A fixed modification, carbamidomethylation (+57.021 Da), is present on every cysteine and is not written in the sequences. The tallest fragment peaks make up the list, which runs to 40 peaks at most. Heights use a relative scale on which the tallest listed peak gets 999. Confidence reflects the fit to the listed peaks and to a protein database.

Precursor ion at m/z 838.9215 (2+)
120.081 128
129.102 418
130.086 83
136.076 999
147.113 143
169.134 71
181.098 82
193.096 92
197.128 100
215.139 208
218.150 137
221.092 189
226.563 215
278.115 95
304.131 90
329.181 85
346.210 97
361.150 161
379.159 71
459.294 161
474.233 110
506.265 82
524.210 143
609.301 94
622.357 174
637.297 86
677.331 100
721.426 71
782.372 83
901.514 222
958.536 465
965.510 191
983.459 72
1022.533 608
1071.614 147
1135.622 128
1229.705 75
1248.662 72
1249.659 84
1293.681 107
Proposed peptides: {"YGYGTIGPM(+15.99)VYLQAK": 0.99}
Mods: oxidation on M9 | Formula: C78H117N17O22S | Calculated monoisotopic mass: 1675.8280 Da | Precursor error: +0.3 ppm | Explained intensity: 77% | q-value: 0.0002 | Protein: Transporter (Ferpe_1820, H9UEC8) | Position in protein: 88-102 | Protein's organism: Fervidobacterium pennivorans | Precursor neutral mass: 1675.828 Da
Ions assigned: 136.076 is imm(Y) | 1022.533 is y9 | 958.536 is y9-CH4SO | 129.102 is y1-H2O | 901.514 is y8-CH4SO | 215.139 is int(TI) | 965.510 is y8 | 221.092 is b2 | 622.357 is y5 | 459.294 is y4 | 1071.614 is y10-CH4SO | 147.113 is y1 | 524.210 is b5-H2O | 218.150 is y2 | 1135.622 is y10 | 1293.681 is y12 | 197.128 is int(TI-H2O) | 346.210 is y3 | 278.115 is int(GYG) | 193.096 is a2 | 637.297 is b6-H2O | 329.181 is y3-NH3 | 130.086 is y1-NH3 | 721.426 is y6 | 379.159 is int(GYGT)

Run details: The sample derives from Fervidobacterium pennivorans DSM 9078. Recorded for this sample: strain: DSM 9078; genome: CP003260. Proteolytic enzyme: trypsin. Which instrument? Orbitrap Exploris 480.